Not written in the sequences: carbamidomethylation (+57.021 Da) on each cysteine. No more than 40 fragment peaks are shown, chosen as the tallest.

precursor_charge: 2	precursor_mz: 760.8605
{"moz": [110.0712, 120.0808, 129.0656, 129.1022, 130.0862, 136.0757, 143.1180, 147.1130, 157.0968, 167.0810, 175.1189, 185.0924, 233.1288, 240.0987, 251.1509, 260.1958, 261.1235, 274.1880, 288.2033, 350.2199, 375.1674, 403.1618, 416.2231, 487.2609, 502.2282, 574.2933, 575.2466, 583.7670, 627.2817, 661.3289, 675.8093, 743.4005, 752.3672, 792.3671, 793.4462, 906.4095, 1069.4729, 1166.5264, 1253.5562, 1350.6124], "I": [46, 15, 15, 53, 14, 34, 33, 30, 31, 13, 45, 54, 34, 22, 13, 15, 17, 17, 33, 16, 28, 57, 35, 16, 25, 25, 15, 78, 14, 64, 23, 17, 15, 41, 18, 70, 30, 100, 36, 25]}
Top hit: GLPSPYNMSSAPGSR, near certain
Modifications: none; Elemental formula: C64H101N19O22S; Calculated monoisotopic mass: 1519.7089 Da; Precursor error: -1.6 ppm; Share of listed intensity explained: 66%; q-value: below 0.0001; Precursor neutral mass: 1519.706 Da; Order not shown by the fragments: G1-L2, P12-S14
Labelled peaks:
1166.5264: y11+
583.7670: y11++
906.4095: y9+
661.3289: y7+
185.0924: int. PS
175.1189: y1+
792.3671: y8+
1253.5562: y12+
416.2231: y4+
233.1288: int. PY-CO
136.0757: immonium Y
143.1180: a2+
157.0968: int. PS-CO
1069.4729: y10+
375.1674: int. PYN
1350.6124: y13+
574.2933: y6+
675.8093: y13++
261.1235: int. PY
487.2609: y5+
627.2817: y12++
167.0810: int. PS-H2O

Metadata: This one is from Homo sapiens. Sample details: material: integrin adhesion complexes from keratinocytes; time: 72 h culture; extract: DTBP-crosslinked integrin adhesion complex isolation, in-gel trypsin digestion. Digested with trypsin. Tandem mass spectra were obtained on Q Exactive HF.